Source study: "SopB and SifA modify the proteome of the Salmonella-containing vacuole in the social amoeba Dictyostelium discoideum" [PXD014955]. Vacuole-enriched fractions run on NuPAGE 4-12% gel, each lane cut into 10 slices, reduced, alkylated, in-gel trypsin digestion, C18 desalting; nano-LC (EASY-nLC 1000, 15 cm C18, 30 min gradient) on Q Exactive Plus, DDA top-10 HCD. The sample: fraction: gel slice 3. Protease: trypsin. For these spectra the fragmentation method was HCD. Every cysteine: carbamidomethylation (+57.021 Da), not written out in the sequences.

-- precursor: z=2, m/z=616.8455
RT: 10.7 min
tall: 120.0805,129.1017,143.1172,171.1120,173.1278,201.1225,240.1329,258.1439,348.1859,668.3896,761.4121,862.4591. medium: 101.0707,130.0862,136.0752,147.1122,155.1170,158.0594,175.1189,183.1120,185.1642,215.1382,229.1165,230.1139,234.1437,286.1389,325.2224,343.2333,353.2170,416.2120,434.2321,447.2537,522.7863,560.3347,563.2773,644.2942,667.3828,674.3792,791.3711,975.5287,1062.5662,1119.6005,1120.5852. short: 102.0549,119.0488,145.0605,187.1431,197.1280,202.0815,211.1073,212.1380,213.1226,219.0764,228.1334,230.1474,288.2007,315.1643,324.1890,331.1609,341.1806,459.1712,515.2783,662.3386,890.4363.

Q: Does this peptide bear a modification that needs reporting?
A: No, none to report.

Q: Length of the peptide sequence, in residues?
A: The peptide is 12 residues long.

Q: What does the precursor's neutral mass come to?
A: 1231.676 Da, found by subtracting 1.00728 from the m/z and multiplying the difference by 2.

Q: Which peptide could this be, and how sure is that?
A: LGSITSNLVNSK, almost certain

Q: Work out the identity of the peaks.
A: {"862.46": "y8", "258.14": "b3", "129.10": "y1-H2O", "348.19": "y3", "761.41": "y7", "201.12": "int(SI)", "143.12": "a2", "173.13": "int(SI-CO)", "171.11": "b2", "240.13": "b3-H2O", "1119.60": "y11", "447.25": "y4", "234.14": "y2", "147.11": "y1", "522.79": "y10-H2O(2+)", "674.38": "y6", "130.09": "y1-NH3", "215.14": "int(IT)", "353.22": "b4-H2O", "560.33": "y5", "183.11": "int(SI-H2O)", "416.21": "int(ITSN)", "1062.57": "y10", "145.06": "int(GS)", "315.16": "int(SNL)", "331.16": "y3-NH3", "228.13": "int(NL)", "202.08": "int(SN)", "230.15": "a3", "187.14": "int(IT-CO)", "197.13": "int(IT-H2O)"}

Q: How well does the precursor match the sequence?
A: The m/z should be 616.8459 in theory, so the error is -0.6 ppm.

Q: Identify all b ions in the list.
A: b2 and b3.